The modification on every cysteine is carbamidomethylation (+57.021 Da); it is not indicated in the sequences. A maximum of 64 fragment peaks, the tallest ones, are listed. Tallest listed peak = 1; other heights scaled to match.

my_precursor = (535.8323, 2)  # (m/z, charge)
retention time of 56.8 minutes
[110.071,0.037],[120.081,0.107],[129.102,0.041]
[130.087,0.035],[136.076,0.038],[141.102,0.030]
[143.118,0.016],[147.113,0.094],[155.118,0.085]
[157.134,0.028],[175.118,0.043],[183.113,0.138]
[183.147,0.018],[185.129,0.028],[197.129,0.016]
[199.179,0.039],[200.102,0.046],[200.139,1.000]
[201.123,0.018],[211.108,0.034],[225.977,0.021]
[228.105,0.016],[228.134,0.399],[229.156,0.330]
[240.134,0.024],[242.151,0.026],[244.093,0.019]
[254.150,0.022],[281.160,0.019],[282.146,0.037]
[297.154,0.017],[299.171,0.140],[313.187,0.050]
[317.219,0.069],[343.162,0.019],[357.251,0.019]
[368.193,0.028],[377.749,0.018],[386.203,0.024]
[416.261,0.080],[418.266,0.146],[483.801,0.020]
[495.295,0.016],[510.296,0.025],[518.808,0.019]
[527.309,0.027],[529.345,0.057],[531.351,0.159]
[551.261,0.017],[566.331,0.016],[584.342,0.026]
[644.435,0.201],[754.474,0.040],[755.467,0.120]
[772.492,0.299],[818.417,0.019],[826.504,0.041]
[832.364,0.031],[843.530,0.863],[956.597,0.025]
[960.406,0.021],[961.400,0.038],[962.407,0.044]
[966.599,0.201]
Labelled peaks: y1 +K at 147.113, y3 +GI at 317.219, y4 +T at 418.266, y5 +L at 531.351, y6 +I at 644.435, y7 +Q at 772.492, y8 +A at 843.530, b2 +NL at 228.134, b3 +A at 299.171, y1-18 at 129.102, y1-17 at 130.087, y7-17 at 755.467, y7-18^2 at 377.749, y8-17 at 826.504, b2-17 at 211.108, b3-18 at 281.160, b3-17 at 282.146, a2 at 200.139, internal LA-28 at 157.134, internal LA at 185.129, internal AQ at 200.102, internal QI at 242.151, internal LAQ at 313.187
Potential peptides:
* NLAQILTGIK	confident
Chemical formula: C48H87N13O14
Error: +0.5 ppm
Share of listed intensity explained: 68%
Cleavages seen: 7 of 9
Measured neutral mass: 1069.650 Da

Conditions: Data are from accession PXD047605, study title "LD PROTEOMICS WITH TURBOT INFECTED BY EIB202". Material from Scophthalmus maximus was analysed. Conditions of this sample: material: liver lipid droplets; time: 48 hours post-injection; treatment: PBS injection (control). The peptides result from digestion with trypsin. Instrument: Q Exactive HF (fragmentation by HCD).